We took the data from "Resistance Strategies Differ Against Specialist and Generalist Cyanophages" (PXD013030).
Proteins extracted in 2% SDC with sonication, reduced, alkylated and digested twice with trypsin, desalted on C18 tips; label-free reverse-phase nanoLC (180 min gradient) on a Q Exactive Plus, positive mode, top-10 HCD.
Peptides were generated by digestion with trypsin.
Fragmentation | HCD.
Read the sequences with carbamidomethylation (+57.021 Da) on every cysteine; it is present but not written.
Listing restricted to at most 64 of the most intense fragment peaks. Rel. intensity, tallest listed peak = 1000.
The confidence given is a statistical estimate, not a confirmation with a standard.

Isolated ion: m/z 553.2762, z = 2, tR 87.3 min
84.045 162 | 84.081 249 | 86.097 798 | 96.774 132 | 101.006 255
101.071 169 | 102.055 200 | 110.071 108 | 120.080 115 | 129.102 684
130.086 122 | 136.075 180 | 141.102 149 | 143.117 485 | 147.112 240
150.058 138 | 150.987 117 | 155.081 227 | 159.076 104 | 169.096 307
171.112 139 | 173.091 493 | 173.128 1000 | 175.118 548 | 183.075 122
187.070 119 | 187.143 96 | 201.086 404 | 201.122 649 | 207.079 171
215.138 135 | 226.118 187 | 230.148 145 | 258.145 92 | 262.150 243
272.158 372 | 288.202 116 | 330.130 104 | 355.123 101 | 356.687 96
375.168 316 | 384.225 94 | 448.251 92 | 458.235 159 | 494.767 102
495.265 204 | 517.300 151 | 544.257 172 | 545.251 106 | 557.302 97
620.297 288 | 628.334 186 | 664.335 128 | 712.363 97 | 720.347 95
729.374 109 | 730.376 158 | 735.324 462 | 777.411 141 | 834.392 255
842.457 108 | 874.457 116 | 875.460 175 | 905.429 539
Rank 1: SLAVDGDSVSR, very high
Chemical formula: C44H76N14O19; Calculated monoisotopic mass: 1104.5411 Da; Matched intensity: 36%; Backbone bonds with an ion: 7 of 10
Annotated peaks: y1 175.118; y2 262.150; y4 448.251; y6 620.297; y7 735.324; y8 834.392; y9 905.429; b2 201.122; b3 272.158; a2 173.128; imm. L/I 86.097
Probable co-eluting peptide: AEELM[Oxidation]AAVEK/2 at m/z 553.77, with y1 147.112; b2 201.086; b3 330.130; y5 517.300; y6 664.335; y7 777.411